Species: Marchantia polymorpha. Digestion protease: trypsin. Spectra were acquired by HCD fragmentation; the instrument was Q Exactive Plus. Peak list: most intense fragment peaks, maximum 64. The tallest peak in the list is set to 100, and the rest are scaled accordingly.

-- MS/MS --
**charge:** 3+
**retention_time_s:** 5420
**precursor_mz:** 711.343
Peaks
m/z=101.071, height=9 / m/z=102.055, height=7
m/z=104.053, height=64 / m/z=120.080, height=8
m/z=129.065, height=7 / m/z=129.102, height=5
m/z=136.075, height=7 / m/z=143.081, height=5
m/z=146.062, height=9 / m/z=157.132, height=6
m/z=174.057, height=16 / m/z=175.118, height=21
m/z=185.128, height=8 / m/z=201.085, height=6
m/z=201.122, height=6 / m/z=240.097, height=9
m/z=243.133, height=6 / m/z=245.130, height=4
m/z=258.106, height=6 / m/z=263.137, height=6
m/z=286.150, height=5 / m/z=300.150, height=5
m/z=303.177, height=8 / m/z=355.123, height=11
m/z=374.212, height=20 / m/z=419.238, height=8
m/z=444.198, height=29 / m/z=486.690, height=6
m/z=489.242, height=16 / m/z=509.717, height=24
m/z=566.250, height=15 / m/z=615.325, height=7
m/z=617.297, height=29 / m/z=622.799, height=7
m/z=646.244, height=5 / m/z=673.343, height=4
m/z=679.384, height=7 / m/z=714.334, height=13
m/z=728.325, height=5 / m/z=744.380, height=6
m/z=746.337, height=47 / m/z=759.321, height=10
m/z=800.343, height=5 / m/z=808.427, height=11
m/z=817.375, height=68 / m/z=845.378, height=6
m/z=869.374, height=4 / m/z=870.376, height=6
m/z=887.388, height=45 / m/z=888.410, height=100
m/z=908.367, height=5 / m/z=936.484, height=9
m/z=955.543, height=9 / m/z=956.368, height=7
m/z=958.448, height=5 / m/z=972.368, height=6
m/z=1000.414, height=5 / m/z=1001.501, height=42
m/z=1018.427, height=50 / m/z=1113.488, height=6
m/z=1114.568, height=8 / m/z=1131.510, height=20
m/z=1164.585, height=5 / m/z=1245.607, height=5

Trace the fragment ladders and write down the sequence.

Precursor m/z 711.343 at 3+ works out to 2131.007 Da neutral mass.

y ladder (C-terminus first), start = water + proton (19.018):
y1 175.118: +156.100 = R
y2 303.177: +128.059 = Q
y3 374.212: +71.035 = A
y4 489.242: +115.030 = D
y5 617.297: +128.055 = Q
y6 746.337: +129.040 = E
y7 817.375: +71.038 = A
y8 888.410: +71.035 = A
y9 1001.501: +113.091 = L/I
y10 1114.568: +113.067 = L/I
y11 1245.607: +131.039 = M
Between the last y ion and the whole peptide (MH+): 886.41 = residues left unassigned

Reading from the N-terminal end, the b series starts at a proton (1.007):
b1 174.057: +173.050 = M with the terminal +42.01
b? 646.244: +472.187 = residues left unassigned
b? 887.388: +241.144 = a gap that could be L/I + Q
b? 1018.427: +131.039 = M
b? 1131.510: +113.083 = L/I

The steps fix [Acetyl]-M<472.187><241.144>MLLAAEQDAQR, where a mass stands for residues that they leave open. L stands for leucine or isoleucine, which have the same mass.

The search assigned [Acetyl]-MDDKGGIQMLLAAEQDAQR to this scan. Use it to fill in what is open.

472.187 Da is DDKGG, whose residues add up to 472.192.
241.144 Da is IQ, whose residues add up to 241.143.
The whole peptide comes to 2131.004 Da, against 2131.007 measured.

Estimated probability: 99%
Identified fragments:
888.410  y8
817.375  y7
104.053  Imm-M
1018.427  b9
746.337  y6
887.388  b8
1001.501  y9
617.297  y5
444.198  b8^2
509.717  b9^2
175.118  y1
1131.510  b10
374.212  y3
174.057  b1
489.242  y4
240.097  int. EQ-H2O
146.062  a1
101.071  Imm-Q
185.128  int. LA
303.177  y2
1114.568  y10
622.799  b11^2
102.055  Imm-E
201.085  int. AE
1113.488  b10-H2O
258.106  int. EQ
157.132  int. LA-CO
646.244  b6
1000.414  b9-H2O
286.150  y2-NH3
728.325  y6-H2O
143.081  int. AA
800.343  y7-NH3
1245.607  y11
300.150  y5-H2O^2
245.130  int. ML
869.374  b8-H2O